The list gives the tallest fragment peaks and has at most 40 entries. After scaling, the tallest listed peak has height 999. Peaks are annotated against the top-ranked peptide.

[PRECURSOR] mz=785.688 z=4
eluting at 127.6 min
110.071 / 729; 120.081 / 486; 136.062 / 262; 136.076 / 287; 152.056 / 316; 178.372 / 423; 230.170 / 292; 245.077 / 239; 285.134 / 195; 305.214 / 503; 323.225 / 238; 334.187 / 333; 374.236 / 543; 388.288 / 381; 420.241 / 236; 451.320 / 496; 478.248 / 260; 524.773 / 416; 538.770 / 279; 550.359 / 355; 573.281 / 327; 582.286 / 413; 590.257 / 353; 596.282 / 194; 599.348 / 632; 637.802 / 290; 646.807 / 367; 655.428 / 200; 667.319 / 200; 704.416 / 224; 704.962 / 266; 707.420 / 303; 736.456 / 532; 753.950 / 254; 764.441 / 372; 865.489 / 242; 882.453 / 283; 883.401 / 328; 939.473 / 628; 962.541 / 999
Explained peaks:
intact tag	305.214
b5-H3PO4(2+)	550.359
b5(2+)	599.348
b7-H3PO4(2+)	655.428
b7(2+)	704.416
b8-H3PO4(2+)	704.962
y6	707.420
b8(2+)	753.950
y7	764.441
y8	865.489
y9	962.541
Best match: (+304.21)-S(+79.97)PPK(+304.21)VPIVIQDDSLPTGPPPQIR [fairly high, 90%]
Mods: a TMTpro tag on the N-terminus, phosphorylation on S1 and a TMTpro tag on K4; Molecular formula: C127[13C]14H234N31[15N]4O42P; Monoisotopic mass: 3138.7339 Da; Explained intensity: 30%; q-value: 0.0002; From protein: SUZ RNA-binding domain-containing (Szrd1, Q6NXN1); Precursor neutral mass: 3138.723 Da; Stretches of unproven order: S1-V5, P6-I7, I9-L14, P18-R23

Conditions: Sample species: Mus musculus. Sample conditions: material: pancreas tissue; extract: phosphopeptide enrichment (Fe-NTA). Digestion of the proteins employed trypsin. Precursors were fragmented using HCD; instrument: Orbitrap Fusion Lumos.